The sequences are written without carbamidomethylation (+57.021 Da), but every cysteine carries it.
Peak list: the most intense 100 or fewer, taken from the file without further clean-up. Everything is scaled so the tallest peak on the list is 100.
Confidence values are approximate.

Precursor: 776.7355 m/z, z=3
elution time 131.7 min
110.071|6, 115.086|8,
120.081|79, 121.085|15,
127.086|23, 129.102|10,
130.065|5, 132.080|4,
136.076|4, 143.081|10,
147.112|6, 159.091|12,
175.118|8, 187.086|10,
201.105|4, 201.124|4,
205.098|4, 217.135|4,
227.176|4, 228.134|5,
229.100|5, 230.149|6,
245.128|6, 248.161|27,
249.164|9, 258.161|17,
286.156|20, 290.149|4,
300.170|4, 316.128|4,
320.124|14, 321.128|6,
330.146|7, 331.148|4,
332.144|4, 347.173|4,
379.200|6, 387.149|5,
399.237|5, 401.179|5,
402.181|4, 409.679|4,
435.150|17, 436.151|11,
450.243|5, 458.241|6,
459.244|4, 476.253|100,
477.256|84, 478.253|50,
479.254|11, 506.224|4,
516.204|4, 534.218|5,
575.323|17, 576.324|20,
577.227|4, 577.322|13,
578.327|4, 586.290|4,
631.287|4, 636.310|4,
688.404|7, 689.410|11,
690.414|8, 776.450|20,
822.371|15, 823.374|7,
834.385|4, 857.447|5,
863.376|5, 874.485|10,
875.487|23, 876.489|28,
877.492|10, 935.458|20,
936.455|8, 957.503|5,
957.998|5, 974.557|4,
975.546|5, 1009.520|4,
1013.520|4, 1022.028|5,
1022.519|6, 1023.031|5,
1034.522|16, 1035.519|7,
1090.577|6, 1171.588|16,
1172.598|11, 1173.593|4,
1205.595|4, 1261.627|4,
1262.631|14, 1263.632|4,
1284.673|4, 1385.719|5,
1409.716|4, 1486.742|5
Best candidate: VWESINLTTLHVIGEGEFQR - high
Modified residues: none; Theoretical neutral mass: 2327.1910 Da; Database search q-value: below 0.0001; Precursor neutral mass: 2327.185 Da; Residues the ladder does not order: V1-W2, S4-I5, N6-L7, G14-E15
Matched peaks: 175.118 y1, 450.243 y3, 290.149 y4++, 636.310 y5, 822.371 y7, 935.458 y8, 1034.522 y9, 1171.588 y10, 586.290 y10++, 1284.673 y11, 1385.719 y12, 1486.742 y13, 857.447 y15++, 957.503 y17++, 1022.028 y18++, 286.156 b2, 1013.520 b18++, 258.161 a2, 110.071 H immonium, 120.081 F immonium, 159.091 W immonium, 121.085 F immonium M+1, 823.374 y7 M+1, 936.455 y8 M+1, 957.998 y17++ M+1, 1035.519 y9 M+1, 1172.598 y10 M+1, 1173.593 y10 M+2

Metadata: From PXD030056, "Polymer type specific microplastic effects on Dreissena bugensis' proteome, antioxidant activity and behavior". Taxon: Dreissena rostriformis bugensis. Experimental condition: material: digestive gland. For digestion, trypsin was used. The instrument was Q Exactive HF-X.